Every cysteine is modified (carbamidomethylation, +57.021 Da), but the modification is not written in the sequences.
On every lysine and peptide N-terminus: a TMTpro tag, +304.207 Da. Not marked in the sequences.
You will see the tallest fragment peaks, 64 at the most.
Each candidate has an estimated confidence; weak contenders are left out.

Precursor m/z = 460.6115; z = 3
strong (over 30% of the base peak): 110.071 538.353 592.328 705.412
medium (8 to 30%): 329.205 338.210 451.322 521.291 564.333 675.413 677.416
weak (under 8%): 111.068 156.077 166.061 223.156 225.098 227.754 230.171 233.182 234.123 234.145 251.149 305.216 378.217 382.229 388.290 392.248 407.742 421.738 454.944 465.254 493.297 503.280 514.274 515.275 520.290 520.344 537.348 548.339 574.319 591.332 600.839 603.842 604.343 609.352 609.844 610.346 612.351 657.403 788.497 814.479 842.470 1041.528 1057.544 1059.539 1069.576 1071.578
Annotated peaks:
- 451.32: y(1)
- 538.35: y(2)
- 675.41: y(3)
- 338.21: y(3)++
- 788.50: y(4)
- 392.25: b(1)
- 521.29: b(2)
- 592.33: b(3)
- 705.41: b(4)
- 842.47: b(5)
- 421.74: b(5)++
- 465.25: b(6)++
- 520.34: y(2)-H2O
- 657.40: y(3)-H2O
- 329.21: y(3)-H2O++
- 503.28: b(2)-H2O
- 574.32: b(3)-H2O
- 493.30: a(2)
- 564.33: a(3)
- 677.42: a(4)
- 814.48: a(5)
- 223.16: int(LH-CO)
- 225.10: int(HS)
- 251.15: int(LH)
- 110.07: imm H
- 305.22: intact tag
Peptide: SEALHSK, 0.99
PTMs: only the fixed ones
Calculated mass: 1378.8066 Da
Share of listed intensity explained: 87%
Backbone bonds with an ion: 6 of 6
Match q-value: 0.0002
Source protein: Transcription termination factor 1 (TTF1, Q15361)
Position in protein: 156-162
Precursor neutral mass: 1378.813 Da
Order not shown by the fragments: none

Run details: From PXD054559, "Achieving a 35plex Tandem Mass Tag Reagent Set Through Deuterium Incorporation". Species: Homo sapiens. Sample details: material: cells. Peptides were produced with trypsin as the protease. Peptides were fragmented with HCD.